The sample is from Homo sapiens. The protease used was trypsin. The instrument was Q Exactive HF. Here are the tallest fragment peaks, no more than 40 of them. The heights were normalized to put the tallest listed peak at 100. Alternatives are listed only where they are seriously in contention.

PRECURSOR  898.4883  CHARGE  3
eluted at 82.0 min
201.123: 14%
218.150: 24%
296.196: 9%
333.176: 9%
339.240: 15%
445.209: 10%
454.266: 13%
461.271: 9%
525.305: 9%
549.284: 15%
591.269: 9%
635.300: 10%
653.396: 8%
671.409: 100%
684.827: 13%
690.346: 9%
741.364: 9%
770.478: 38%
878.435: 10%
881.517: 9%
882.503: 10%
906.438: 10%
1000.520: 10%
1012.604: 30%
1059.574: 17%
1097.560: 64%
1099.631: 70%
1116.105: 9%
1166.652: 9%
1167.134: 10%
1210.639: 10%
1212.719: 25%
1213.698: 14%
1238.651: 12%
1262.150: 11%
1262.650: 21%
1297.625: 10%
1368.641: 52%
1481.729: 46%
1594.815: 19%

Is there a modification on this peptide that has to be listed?
Yes. Modification list: deamidation on Q17.

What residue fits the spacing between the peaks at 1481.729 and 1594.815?
The spacing of 113.086 matches leucine or isoleucine (L/I), whose residue mass is 113.084.

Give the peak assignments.
y2-NH3 201.123 | y2 218.150 | y3 333.176 | PLK internal 339.240 | b4-H2O 445.209 | PLKD internal 454.266 | y4 461.271 | PLKDA internal 525.305 | y6-H2O 653.396 | y6 671.409 | b12++ 684.827 | b13++ 741.364 | y7 770.478 | y8-H2O 881.517 | y9 1012.604 | y19++ 1059.574 | y10 1099.631 | y20++ 1116.105 | y21++ 1166.652 | y11 1212.719 | b22++ 1238.651 | b12 1368.641 | b13 1481.729 | b14 1594.815

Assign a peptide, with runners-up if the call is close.
VDFTLSSERDFALLSLQ[Deamidated]VPLKDAK
How sure: 0.95
Not ruled out: n/a

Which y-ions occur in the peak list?
y2, y3, y4, y6, y7, y9, y10, y11, y19, y20 and y21.

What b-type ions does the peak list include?
b12, b13, b14 and b22.